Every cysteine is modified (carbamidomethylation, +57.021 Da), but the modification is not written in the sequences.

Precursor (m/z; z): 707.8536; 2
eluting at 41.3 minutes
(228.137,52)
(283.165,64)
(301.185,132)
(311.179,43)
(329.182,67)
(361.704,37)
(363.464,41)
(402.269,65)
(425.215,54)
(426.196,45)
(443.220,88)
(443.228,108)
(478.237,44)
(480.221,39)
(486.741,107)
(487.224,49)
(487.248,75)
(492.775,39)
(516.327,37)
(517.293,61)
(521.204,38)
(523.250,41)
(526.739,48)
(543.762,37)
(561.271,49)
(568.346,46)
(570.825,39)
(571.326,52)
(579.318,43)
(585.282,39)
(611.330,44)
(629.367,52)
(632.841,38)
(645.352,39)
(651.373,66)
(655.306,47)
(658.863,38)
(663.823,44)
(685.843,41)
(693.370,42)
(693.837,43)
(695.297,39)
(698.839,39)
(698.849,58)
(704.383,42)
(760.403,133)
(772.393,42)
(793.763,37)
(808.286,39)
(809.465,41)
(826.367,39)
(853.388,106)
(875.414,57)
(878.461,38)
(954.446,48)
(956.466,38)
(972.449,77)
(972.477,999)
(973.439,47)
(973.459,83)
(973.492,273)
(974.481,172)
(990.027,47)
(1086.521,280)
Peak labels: 301.185 = a4; 329.182 = b4; 402.269 = y4; 425.215 = b5-H2O; 426.196 = b5-NH3; 443.228 = b5; 478.237 = y9-NH3²⁺; 486.741 = y9²⁺; 517.293 = y5; 523.250 = b6-NH3; 543.762 = y10²⁺; 655.306 = b7; 663.823 = y13-NH3²⁺; 695.297 = b8-NH3; 698.849 = parent-H2O²⁺; 760.403 = y7; 875.414 = y8; 972.477 = y9; 1086.521 = y10
Candidate peptides:
- AGSLNPDGWDGVVK, 90%
Chemical formula: C62H95N17O21 | Calculated monoisotopic mass: 1413.6888 Da | Error: +2.7 ppm | Intensity explained: 49% | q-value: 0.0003 | Protein's organism: Candidatus Lokiarchaeum | Observed mass: 1413.693 Da | Residues the ladder does not order: A1-L4, G8-W9, G11-K14

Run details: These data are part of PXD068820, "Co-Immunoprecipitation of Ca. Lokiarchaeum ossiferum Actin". The biological material was derived from Candidatus Lokiarchaeum ossiferum. Digested with trypsin. Run on timsTOF HT.